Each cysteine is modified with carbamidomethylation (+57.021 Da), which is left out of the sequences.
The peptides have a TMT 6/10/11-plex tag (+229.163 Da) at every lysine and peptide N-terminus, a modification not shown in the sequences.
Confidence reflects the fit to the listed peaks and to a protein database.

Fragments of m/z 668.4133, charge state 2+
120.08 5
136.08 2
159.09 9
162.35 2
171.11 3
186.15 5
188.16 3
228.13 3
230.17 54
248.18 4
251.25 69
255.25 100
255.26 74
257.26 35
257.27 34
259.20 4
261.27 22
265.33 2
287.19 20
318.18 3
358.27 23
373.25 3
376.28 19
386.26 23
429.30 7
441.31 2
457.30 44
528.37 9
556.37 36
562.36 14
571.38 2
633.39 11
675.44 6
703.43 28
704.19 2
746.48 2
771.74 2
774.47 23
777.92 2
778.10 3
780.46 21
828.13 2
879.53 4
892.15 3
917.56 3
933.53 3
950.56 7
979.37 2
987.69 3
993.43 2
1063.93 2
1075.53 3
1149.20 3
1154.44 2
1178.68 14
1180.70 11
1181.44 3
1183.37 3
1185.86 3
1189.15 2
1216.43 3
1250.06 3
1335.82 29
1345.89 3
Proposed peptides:
1) GVAVFAWK - 99%
Mods: only the fixed ones
Calculated monoisotopic mass: 1334.8116 Da
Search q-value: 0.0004
Source protein: Adenosylhomocysteinase like 1 (A0A3Q2CCV2)
Taxon: Cyprinodon variegatus
Precursor neutral mass: 1334.812 Da
Order taken from the database: none
Peak identities: 230.17 -> whole tag; 457.30 -> b3; 556.37 -> b4; 1335.82 -> precursor; 703.43 -> b5; 358.27 -> a2; 774.47 -> b6; 386.26 -> b2; 780.46 -> y4; 287.19 -> b1; 376.28 -> y1; 562.36 -> y2; 633.39 -> y3; 528.37 -> a4; 159.09 -> immonium W; 950.56 -> y6; 429.30 -> a3; 675.44 -> a5; 120.08 -> immonium F; 259.20 -> a1; 879.53 -> y5; 318.18 -> internal-AVF; 933.53 -> y6-NH3; 746.48 -> a6

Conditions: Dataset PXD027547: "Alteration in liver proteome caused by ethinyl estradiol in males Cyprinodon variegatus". Sampled organism(s): Cyprinodon variegatus. Conditions of this sample: run type: fraction series; material: liver; sex: male; TMT mix: 5 ethinyl estradiol 100 ng/L pools and 5 solvent control (DMSO) pools; time: 7 days exposure. The peptides come from proteins digested with trypsin. MS used: LTQ Orbitrap Elite.